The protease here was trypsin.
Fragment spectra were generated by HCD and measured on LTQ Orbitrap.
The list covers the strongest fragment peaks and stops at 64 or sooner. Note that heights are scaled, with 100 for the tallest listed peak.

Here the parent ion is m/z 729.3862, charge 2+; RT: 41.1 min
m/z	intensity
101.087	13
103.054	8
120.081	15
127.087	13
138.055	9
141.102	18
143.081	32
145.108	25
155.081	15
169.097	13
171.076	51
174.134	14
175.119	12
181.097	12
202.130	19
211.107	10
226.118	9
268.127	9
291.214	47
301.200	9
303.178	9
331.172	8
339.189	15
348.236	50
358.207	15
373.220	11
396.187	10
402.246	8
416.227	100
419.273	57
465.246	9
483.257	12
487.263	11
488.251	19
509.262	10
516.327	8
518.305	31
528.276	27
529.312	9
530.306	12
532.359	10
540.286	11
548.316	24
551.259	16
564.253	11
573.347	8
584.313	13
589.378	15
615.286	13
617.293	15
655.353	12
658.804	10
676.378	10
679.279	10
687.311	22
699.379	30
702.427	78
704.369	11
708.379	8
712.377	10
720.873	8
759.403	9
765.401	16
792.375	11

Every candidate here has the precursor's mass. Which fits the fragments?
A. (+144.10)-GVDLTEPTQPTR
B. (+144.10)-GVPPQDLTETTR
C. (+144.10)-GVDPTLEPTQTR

Candidate A, (+144.10)-GVDLTEPTQPTR. Match counts for b and y ions: 8 for A, 3 for B and 4 for C.

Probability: 99%
Annotation: {"416.227": "b3+", "699.379": "y6+", "145.108": "tag ion", "202.130": "b1+", "174.134": "a1+", "584.313": "y5-H2O+", "175.119": "y1+", "373.220": "y3+", "759.403": "b6+", "529.312": "b4+", "301.200": "b2+", "720.873": "parent-NH3++"}